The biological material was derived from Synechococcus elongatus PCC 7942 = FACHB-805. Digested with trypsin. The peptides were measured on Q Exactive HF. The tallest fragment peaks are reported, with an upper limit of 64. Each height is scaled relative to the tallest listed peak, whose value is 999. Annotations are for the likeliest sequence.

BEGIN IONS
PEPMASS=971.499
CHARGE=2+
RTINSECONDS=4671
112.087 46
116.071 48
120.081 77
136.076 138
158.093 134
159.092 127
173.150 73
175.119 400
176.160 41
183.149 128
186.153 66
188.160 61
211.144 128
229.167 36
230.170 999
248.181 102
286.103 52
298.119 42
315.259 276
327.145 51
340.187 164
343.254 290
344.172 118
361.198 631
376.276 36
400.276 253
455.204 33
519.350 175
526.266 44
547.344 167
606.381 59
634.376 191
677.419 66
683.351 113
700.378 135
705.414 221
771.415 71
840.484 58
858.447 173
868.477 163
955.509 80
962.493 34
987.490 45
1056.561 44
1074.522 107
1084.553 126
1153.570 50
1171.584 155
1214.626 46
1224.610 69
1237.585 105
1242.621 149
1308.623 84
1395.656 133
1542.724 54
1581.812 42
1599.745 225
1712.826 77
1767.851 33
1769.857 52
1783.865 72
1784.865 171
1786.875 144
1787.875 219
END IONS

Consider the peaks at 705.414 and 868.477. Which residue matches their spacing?
They sit 163.063 apart, and that matches tyrosine (Y) (residue mass 163.063).

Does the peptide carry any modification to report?
Yes: a TMT 6/10/11-plex tag on the N-terminus.

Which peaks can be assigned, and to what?
Imm-R-NH3 at 112.087, Imm-F at 120.081, Imm-Y at 136.076, y1-NH3 at 158.093, Imm-W at 159.092, y1 at 175.119, int PL-CO at 183.149, int PL at 211.144, cleaved tag at 230.170, a1 at 315.259, int PLE at 340.187, b1 at 343.254, y2-NH3 at 344.172, y2 at 361.198, b2 at 400.276, a3 at 519.350, int PLEW at 526.266, b3 at 547.344, a4 at 606.381, b4 at 634.376, a5 at 677.419, y5-NH3 at 683.351, y5 at 700.378, b5 at 705.414, y6 at 771.415, a6 at 840.484, y7 at 858.447, b6 at 868.477, b7 at 955.509, precursor-H2O 2+ at 962.493, y8 at 987.490, a8 at 1056.561, y9 at 1074.522, b8 at 1084.553, b9-H2O at 1153.570, b9 at 1171.584, a10 at 1214.626, b10-H2O at 1224.610, y10 at 1237.585, b10 at 1242.621, y11 at 1308.623, y12 at 1395.656, y13 at 1542.724, b13 at 1581.812, y14 at 1599.745

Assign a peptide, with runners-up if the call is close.
(tmt)-LGFSAYSESAPLEWR
Probability correct: 0.99
Other possibilities: none